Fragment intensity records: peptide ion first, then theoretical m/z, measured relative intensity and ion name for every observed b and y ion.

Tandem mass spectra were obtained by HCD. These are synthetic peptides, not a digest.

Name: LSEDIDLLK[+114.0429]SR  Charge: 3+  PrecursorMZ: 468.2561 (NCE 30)
(175.1190 7) <y(1)> | (201.1234 25) <b(2)> | (252.6481 3) <y(3) 2+> | (262.1510 35) <y(2)> | (309.1901 10) <y(4) 2+> | (330.1660 2) <b(3)> | (365.7321 4) <y(5) 2+> | (423.2456 1) <y(6) 2+> |
(445.1929 19) <b(4)> | (479.7876 2) <y(7) 2+> | (504.2889 100) <y(3)> | (537.3011 2) <y(8) 2+> | (558.2770 6) <b(5)> | (601.8224 1) <y(9) 2+> | (617.3729 68) <y(4)> | (645.3384 5) <y(10) 2+> |
(673.3039 22) <b(6)> | (730.4570 26) <y(5)> | (786.3880 4) <b(7)> | (845.4839 47) <y(6)> | (958.5680 10) <y(7)> | (1073.5950 11) <y(8)>

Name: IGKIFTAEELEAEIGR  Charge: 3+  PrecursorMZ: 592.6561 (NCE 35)
(171.1128 3) <b(2)> | (175.1190 11) <y(1)> | (232.1404 28) <y(2)> | (273.1557 1) <y(5) 2+> | (299.2078 9) <b(3)> | (345.2245 41) <y(3)> | (366.2262 2) <b(7) 2+> | (394.2191 2) <y(7) 2+> |
(412.2918 9) <b(4)> | (430.7475 5) <b(8) 2+> | (474.2671 39) <y(4)> | (495.2687 8) <b(9) 2+> | (545.3042 100) <y(5)> | (551.8108 1) <b(10) 2+> | (559.3602 8) <b(5)> | (660.4079 6) <b(6)> |
(674.3468 87) <y(6)> | (731.4450 10) <b(7)> | (787.4308 28) <y(7)> | (831.9385 1) <y(15) 2+> | (860.4876 11) <b(8)> | (916.4734 11) <y(8)> | (989.5302 22) <b(9)> | (1045.5160 4) <y(9)> |
(1102.6143 2) <b(10)> | (1116.5531 1) <y(10)> | (1217.6008 1) <y(11)> | (1364.6692 1) <y(12)>

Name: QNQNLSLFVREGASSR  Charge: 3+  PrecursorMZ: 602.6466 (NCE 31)
(175.1190 3) <y(1)> | (243.1088 12) <b(2)> | (349.1830 1) <y(3)> | (371.1674 2) <b(3)> | (381.6963 10) <y(7) 2+> | (431.2305 10) <y(8) 2+> | (477.2416 4) <y(5)> | (504.7647 27) <y(9) 2+> |
(561.3067 31) <y(10) 2+> | (604.8228 100) <y(11) 2+> | (606.2842 3) <y(6)> | (661.3647 44) <y(12) 2+> | (718.3862 52) <y(13) 2+> | (782.4155 41) <y(14) 2+> | (839.4370 16) <y(15) 2+>

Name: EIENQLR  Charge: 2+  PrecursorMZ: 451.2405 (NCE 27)
(175.1190 32) <y(1)> | (243.1339 15) <b(2)> | (288.2030 26) <y(2)> | (330.1772 3) <y(5) 2+> | (386.7192 3) <y(6) 2+> | (416.2616 20) <y(3)> | (530.3045 90) <y(4)> | (659.3471 100) <y(5)> |
(772.4312 2) <y(6)>

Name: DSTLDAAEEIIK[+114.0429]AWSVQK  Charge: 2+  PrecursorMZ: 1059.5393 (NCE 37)
(147.1128 24) <y(1)> | (203.0663 10) <b(2)> | (275.1714 48) <y(2)> | (304.1139 36) <b(3)> | (374.2398 28) <y(3)> | (417.1980 20) <b(4)> | (461.2718 89) <y(4)> | (532.2249 16) <b(5)> |
(603.2620 21) <b(6)> | (647.3511 76) <y(5)> | (674.2991 21) <b(7)> | (718.3882 100) <y(6)> | (803.3417 11) <b(8)> | (932.3843 18) <b(9)> | (960.5261 69) <y(7)> | (1073.6102 51) <y(8)> |
(1186.6942 22) <y(9)> | (1315.7368 21) <y(10)> | (1444.7794 22) <y(11)> | (1515.8165 20) <y(12)> | (1701.8806 10) <y(14)>

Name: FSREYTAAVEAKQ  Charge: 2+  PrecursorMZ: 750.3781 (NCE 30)
(147.0764 27) <y(1)> | (275.1714 53) <y(2)> | (346.2085 39) <y(3)> | (391.2088 5) <b(3)> | (428.2034 3) <b(7) 2+> | (463.7220 17) <b(8) 2+> | (475.2511 14) <y(4)> | (513.2562 11) <b(9) 2+> |
(520.2514 3) <b(4)> | (574.3195 6) <y(5)> | (577.7775 12) <b(10) 2+> | (613.2960 2) <b(11) 2+> | (645.3566 4) <y(6)> | (677.3435 4) <b(12) 2+> | (683.3148 5) <b(5)> | (716.3937 2) <y(7)> |
(784.3624 5) <b(6)> | (817.4414 2) <y(8)> | (855.3995 14) <b(7)> | (926.4366 49) <b(8)> | (980.5048 1) <y(9)> | (1025.5051 57) <b(9)> | (1109.5474 2) <y(10)> | (1154.5476 100) <b(10)> |
(1225.5848 91) <b(11)> | (1353.6797 16) <b(12)>

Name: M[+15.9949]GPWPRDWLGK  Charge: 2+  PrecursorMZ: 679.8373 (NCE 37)
(147.1128 37) <y(1)> | (204.1343 100) <y(2)> | (205.0641 13) <b(2)> | (302.1169 18) <b(3)> | (317.2183 15) <y(3)> | (428.6922 2) <b(7) 2+> | (436.2429 4) <y(7) 2+> | (503.2976 11) <y(4)> |
(529.2825 5) <y(8) 2+> | (577.8089 13) <y(9) 2+> | (606.3196 10) <y(10) 2+> | (618.3246 3) <y(5)> | (741.3501 2) <b(6)> | (774.4257 5) <y(6)> | (856.3770 20) <b(7)> | (871.4785 88) <y(7)> |
(1042.4563 16) <b(8)> | (1057.5577 15) <y(8)> | (1154.6106 17) <y(9)> | (1211.6320 11) <y(10)>

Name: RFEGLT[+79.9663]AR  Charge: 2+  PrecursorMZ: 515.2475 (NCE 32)
(175.1190 77) <y(1)> | (246.1561 100) <y(2)> | (304.1768 6) <b(2)> | (433.2194 34) <b(3)> | (490.2408 9) <b(4)> | (597.2756 2) <y(5)> | (603.3250 19) <b(5)>

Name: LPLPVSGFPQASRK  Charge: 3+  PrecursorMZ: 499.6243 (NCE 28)
(211.1441 24) <b(2)> | (324.2282 6) <b(3)> | (343.7008 25) <y(6) 2+> | (390.2459 2) <y(3)> | (461.2831 8) <y(4)> | (489.2618 7) <y(9) 2+> | (538.7960 4) <y(10) 2+> | (587.3224 100) <y(11) 2+> |
(589.3416 5) <y(5)> | (643.8644 21) <y(12) 2+> | (664.4028 5) <b(7)> | (686.3944 17) <y(6)> | (692.3908 12) <y(13) 2+> | (811.4713 6) <b(8)> | (890.4843 2) <y(8)> | (977.5163 6) <y(9)>

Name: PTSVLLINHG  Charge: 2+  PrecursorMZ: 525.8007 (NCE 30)
(199.1077 66) <b(2)> | (213.0982 41) <y(2)> | (277.1583 19) <y(5) 2+> | (286.1397 22) <b(3)> | (327.1411 55) <y(3)> | (385.2082 27) <b(4)> | (440.2252 40) <y(4)> | (488.2847 7) <b(9) 2+> |
(498.2922 14) <b(5)> | (553.3093 59) <y(5)> | (611.3763 16) <b(6)> | (666.3933 79) <y(6)> | (765.4617 23) <y(7)> | (838.5033 6) <b(8)> | (852.4938 100) <y(8)> | (953.5414 60) <y(9)>

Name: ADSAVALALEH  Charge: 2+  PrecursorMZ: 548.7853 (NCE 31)
(156.0768 48) <y(1)> | (187.0713 32) <b(2)> | (274.1034 32) <b(3)> | (285.1194 29) <y(2)> | (345.1405 28) <b(4)> | (376.7187 4) <y(7) 2+> | (398.2034 29) <y(3)> | (444.2089 14) <b(5)> |
(469.2405 42) <y(4)> | (515.2460 5) <b(6)> | (582.3246 40) <y(5)> | (628.3301 2) <b(7)> | (653.3617 100) <y(6)> | (752.4301 46) <y(7)> | (823.4672 10) <y(8)> | (910.4993 13) <y(9)> |
(1025.5262 2) <y(10)>

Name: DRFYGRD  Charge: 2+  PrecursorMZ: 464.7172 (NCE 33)
(134.0448 4) <y(1)> | (272.1353 5) <b(2)> | (347.1674 6) <y(3)> | (398.1985 9) <b(6) 2+> | (407.2037 100) <y(6) 2+> | (419.2037 3) <b(3)> | (510.2307 12) <y(4)> | (582.2671 6) <b(4)> |
(639.2885 8) <b(5)> | (657.2991 24) <y(5)>

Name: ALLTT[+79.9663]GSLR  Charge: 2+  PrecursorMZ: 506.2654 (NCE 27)
(175.1190 6) <y(1)> | (185.1284 88) <b(2)> | (288.2030 5) <y(2)> | (298.2125 22) <b(3)> | (357.6628 8) <y(6) 2+> | (375.2350 5) <y(3)> | (399.2602 9) <b(4)> | (414.2048 100) <y(7) 2+> |
(432.2565 34) <y(4)> | (470.7468 15) <y(8) 2+> | (613.2705 17) <y(5)> | (714.3182 68) <y(6)> | (827.4023 95) <y(7)> | (940.4863 2) <y(8)>

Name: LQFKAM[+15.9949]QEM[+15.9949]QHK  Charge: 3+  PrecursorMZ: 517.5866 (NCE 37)
(147.1128 50) <y(1)> | (242.1499 100) <b(2)> | (280.1365 3) <y(4) 2+> | (284.1717 85) <y(2)> | (344.6578 1) <y(5) 2+> | (389.2183 5) <b(3)> | (408.6871 5) <y(6) 2+> | (412.2303 20) <y(3)> |
(482.2048 6) <y(7) 2+> | (496.7471 1) <b(8) 2+> | (517.7233 12) <y(8) 2+> | (559.2657 50) <y(4)> | (581.7708 37) <y(9) 2+> | (588.3504 2) <b(5)> | (634.2941 2) <b(10) 2+> | (655.3050 60) <y(10) 2+> |
(688.3083 34) <y(5)> | (719.3343 7) <y(11) 2+> | (816.3669 28) <y(6)> | (963.4023 19) <y(7)> | (1034.4393 34) <y(8)> | (1162.5343 5) <y(9)>